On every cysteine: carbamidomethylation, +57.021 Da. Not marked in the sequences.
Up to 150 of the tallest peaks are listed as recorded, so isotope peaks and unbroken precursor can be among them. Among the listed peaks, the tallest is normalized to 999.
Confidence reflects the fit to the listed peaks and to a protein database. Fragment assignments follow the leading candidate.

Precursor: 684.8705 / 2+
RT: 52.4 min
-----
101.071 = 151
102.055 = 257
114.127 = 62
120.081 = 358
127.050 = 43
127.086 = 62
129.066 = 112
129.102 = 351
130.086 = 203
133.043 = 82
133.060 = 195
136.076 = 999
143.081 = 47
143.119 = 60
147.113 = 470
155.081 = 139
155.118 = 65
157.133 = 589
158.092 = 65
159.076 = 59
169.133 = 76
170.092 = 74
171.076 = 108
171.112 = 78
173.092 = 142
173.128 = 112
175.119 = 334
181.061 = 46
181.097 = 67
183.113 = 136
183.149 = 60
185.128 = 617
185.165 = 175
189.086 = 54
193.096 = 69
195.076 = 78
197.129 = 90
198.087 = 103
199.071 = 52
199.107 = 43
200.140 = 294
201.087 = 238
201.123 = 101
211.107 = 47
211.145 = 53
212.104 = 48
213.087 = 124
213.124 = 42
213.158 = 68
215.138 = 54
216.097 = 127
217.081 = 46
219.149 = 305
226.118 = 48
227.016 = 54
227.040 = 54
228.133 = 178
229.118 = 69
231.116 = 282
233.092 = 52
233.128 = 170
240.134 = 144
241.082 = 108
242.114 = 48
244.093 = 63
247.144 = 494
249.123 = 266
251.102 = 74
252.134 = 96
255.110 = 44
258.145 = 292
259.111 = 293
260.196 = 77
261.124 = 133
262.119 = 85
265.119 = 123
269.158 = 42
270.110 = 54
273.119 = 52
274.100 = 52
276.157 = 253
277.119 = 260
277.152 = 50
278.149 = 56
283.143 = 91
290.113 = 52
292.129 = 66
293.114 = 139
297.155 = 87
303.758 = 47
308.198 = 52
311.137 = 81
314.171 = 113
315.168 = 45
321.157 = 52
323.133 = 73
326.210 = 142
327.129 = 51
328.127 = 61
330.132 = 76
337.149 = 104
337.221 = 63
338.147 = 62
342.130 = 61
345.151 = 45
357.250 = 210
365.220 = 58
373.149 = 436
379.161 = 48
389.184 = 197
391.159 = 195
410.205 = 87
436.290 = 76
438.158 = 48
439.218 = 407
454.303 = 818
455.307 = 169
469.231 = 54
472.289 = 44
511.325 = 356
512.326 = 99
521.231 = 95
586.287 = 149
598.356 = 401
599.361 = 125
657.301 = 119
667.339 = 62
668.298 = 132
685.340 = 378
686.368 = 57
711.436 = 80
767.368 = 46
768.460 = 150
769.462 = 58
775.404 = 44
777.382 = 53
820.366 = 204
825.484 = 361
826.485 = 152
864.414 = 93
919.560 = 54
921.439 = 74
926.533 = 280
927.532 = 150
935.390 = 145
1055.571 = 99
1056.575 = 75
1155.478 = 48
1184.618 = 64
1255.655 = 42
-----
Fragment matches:
- y1, 147.113
- y2, 260.196
- y3, 357.250
- y4, 454.303
- y5, 511.325
- y6, 598.356
- y7, 711.436
- y8, 768.460
- y9, 825.484
- y10, 926.533
- y11, 1055.571
- y12, 1184.618
- y13, 1255.655
- b2, 185.128
- b3, 314.171
- y1-H2O, 129.102
- y1-NH3, 130.086
- y4-H2O, 436.290
- a2, 157.133
- int TGG-H2O, 198.087
- int TGG, 216.097
- int GGL, 228.133
- int GLS-H2O, 240.134
- int SGP, 242.114
- int GPP, 252.134
- int GLS, 258.145
- int PPL, 308.198
- int GGLS, 315.168
- int AEE, 330.132
- int GPPL, 365.220
- immonium E, 102.055
- y4 M+1, 455.307
- y5 M+1, 512.326
- y6 M+1, 599.361
- y8 M+1, 769.462
- y9 M+1, 826.485
- y10 M+1, 927.532
- y11 M+1, 1056.575
Best match: LAEETGGLSGPPLK
Match probability: 99%
Modifications: none
Calculated monoisotopic mass: 1367.7296 Da
Bond coverage: 13 of 13
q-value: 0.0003
Species: Drosophila melanogaster
Neutral mass: 1367.726 Da
Order not shown by the fragments: none

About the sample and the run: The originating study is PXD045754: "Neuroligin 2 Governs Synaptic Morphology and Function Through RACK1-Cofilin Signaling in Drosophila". Sampled organism(s): Drosophila melanogaster. The sample: extract: affinity pull-down. Peptides were generated by digestion with trypsin. Peptides were fragmented with HCD and the spectra were recorded on Q Exactive.